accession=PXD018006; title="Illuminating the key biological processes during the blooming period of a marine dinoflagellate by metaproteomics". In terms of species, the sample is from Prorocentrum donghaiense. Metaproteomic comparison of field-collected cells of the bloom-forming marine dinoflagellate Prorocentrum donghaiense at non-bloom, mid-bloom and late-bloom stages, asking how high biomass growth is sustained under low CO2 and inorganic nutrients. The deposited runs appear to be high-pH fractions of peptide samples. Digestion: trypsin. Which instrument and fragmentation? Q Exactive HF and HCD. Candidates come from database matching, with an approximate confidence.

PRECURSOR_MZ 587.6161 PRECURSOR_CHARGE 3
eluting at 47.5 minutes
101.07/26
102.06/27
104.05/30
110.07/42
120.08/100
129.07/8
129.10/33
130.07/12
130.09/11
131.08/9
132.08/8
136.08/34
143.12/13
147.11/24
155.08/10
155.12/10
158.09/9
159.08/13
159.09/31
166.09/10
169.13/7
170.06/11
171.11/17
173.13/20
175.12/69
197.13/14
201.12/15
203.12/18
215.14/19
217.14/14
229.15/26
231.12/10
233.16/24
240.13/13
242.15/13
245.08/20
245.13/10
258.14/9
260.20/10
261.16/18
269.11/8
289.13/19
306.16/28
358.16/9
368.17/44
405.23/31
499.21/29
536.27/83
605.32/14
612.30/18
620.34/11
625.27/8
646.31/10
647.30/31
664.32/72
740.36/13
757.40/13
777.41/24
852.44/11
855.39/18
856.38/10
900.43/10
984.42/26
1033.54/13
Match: MVHMLQDELQMVMR
Conf.: very strong, 99%
Also possible: none in contention
Modifications: none
Theoretical neutral mass: 1759.8242 Da
Precursor mass error: +1.3 ppm
Share of listed intensity explained: 53%
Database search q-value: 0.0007
Precursor neutral mass: 1759.826 Da
Residues the ladder does not order: M1-V2
Fragment matches:
101.07/26 [imm. Q]
102.06/27 [imm. E]
104.05/30 [imm. M]
110.07/42 [imm. H]
120.08/100 [none]
129.07/8 [none]
129.10/33 [none]
130.07/12 [none]
130.09/11 [none]
131.08/9 [none]
132.08/8 [none]
136.08/34 [none]
143.12/13 [none]
147.11/24 [none]
155.08/10 [none]
155.12/10 [none]
158.09/9 [y1-NH3]
159.08/13 [none]
159.09/31 [none]
166.09/10 [none]
169.13/7 [none]
170.06/11 [none]
171.11/17 [none]
173.13/20 [none]
175.12/69 [y1]
197.13/14 [none]
201.12/15 [none]
203.12/18 [none]
215.14/19 [none]
217.14/14 [internal ML-CO]
229.15/26 [none]
231.12/10 [b2]
233.16/24 [none]
240.13/13 [none]
242.15/13 [internal LQ]
245.08/20 [internal DE]
245.13/10 [internal ML]
258.14/9 [none]
260.20/10 [none]
261.16/18 [none]
269.11/8 [internal HM]
289.13/19 [y2-NH3]
306.16/28 [y2]
358.16/9 [internal DEL]
368.17/44 [b3]
405.23/31 [y3]
499.21/29 [b4]
536.27/83 [y4]
605.32/14 [none]
612.30/18 [b5]
620.34/11 [none]
625.27/8 [none]
646.31/10 [none]
647.30/31 [y5-NH3]
664.32/72 [y5]
740.36/13 [b6]
757.40/13 [none]
777.41/24 [y6]
852.44/11 [none]
855.39/18 [b7]
856.38/10 [none]
900.43/10 [none]
984.42/26 [b8]
1033.54/13 [none]